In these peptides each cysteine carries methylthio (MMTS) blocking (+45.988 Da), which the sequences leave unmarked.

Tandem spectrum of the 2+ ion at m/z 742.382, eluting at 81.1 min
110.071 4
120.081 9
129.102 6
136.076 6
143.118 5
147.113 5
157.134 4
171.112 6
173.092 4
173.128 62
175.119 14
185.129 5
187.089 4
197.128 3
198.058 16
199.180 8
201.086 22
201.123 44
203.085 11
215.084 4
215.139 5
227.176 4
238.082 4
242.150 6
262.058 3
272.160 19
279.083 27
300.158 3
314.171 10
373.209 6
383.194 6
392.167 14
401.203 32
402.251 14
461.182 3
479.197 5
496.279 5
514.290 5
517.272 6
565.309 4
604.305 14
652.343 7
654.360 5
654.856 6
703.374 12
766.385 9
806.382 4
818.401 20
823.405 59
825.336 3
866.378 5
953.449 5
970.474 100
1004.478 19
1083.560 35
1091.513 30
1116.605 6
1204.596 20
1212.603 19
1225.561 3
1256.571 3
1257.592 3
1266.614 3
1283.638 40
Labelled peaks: 970.474 y_8; 173.128 a_2; 823.405 y_7; 201.123 b_2; 1283.638 y_11; 1083.560 y_9; 401.203 b_4; 201.086 internal AE; 1212.603 y_10; 272.160 b_3; 175.119 y_1; 314.171 internal AEI; 766.385 y_6; 120.081 imm(F); 652.343 y_5; 383.194 b_4-H2O; 171.112 internal VA; 136.076 imm(Y); 373.209 a_4; 496.279 b_5-H2O; 143.118 internal VA-CO; 953.449 y_8-NH3; 514.290 b_5; 806.382 y_7-NH3; 173.092 internal AE-CO; 565.309 y_4; 1266.614 y_11-NH3; 300.158 internal VAE
Proposed peptide: TVAEIFGNSNYLR
Probability: 99%
Formula: C66H102N18O21
Calculated mass: 1482.7467 Da
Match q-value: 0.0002

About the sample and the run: Organism(s): Rattus norvegicus. The study asks how a spontaneous nonsense mutation in the Tuft1 gene, found in the BXH6 recombinant inbred rat strain, affects glucose and lipid metabolism. Liver proteomes of four wild-type and four Tuft1 mutant BXH6 rats were compared by label-free DDA proteomics. The protease used was trypsin. Setup: Orbitrap Exploris 480, HCD.